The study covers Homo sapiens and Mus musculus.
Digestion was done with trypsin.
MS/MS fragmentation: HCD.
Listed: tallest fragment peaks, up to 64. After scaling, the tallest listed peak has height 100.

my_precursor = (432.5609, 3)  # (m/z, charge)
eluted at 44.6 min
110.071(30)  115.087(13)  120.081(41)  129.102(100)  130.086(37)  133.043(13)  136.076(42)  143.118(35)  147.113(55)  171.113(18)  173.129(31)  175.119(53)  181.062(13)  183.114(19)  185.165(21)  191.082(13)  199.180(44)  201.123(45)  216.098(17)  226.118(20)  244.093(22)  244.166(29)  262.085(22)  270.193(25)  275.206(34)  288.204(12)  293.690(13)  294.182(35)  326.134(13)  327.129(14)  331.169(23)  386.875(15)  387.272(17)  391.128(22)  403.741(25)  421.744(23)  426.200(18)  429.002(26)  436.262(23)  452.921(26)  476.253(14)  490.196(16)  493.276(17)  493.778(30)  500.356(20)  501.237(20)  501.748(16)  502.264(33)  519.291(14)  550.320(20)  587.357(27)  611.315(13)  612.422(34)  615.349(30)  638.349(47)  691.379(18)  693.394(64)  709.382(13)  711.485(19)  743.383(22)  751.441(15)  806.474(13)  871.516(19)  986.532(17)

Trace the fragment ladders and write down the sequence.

From precursor m/z 432.5609 and charge 3+, the neutral mass comes to 1294.661 Da.

Start at 19.018 (water plus a proton) and follow the y series from the C-terminus:
y1 147.113: +128.095 = K
y2 275.206: +128.093 = K
y 493.276: +218.070 = a mass that would fit A + M(+15.99), or M + S
y 693.394: +200.118 = a mass that would fit L/I + S, or T + V
y 806.474: +113.080 = L/I
MH+ exceeds the last y ion by 489.19, corresponding to residues not identified by this step

The b ladder begins at 1.007 (a proton) and is read from the N-terminus:
b2 262.085: +261.078 = a mass that would fit C(+57.02) + T, or M(+15.99) + N
b3 391.128: +129.043 = E
b4 490.196: +99.068 = V

Combined: [261.078]EVL[200.118][218.070]KK. These steps give only the mass of each gap. L = Leu or Ile.

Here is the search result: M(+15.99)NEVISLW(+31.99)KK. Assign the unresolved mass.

- M(+15.99)N: calculated 261.078, observed 261.078
- SL: calculated 200.116, observed 200.118
- W(+31.99): calculated 218.069, observed 218.070
Calculated mass 1294.659 Da; observed 1294.661 Da.

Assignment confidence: high
Marked peaks: {"y1": 147.11, "y2": 275.21, "y3": 493.28, "y5": 693.39, "y6": 806.47, "y6^2": 403.74, "b2": 262.09, "b3": 391.13, "b4": 490.20, "y1-H2O": 129.10, "y1-NH3": 130.09, "y3-NH3": 476.25, "b3-CH4SO": 327.13, "b4-CH4SO": 426.20}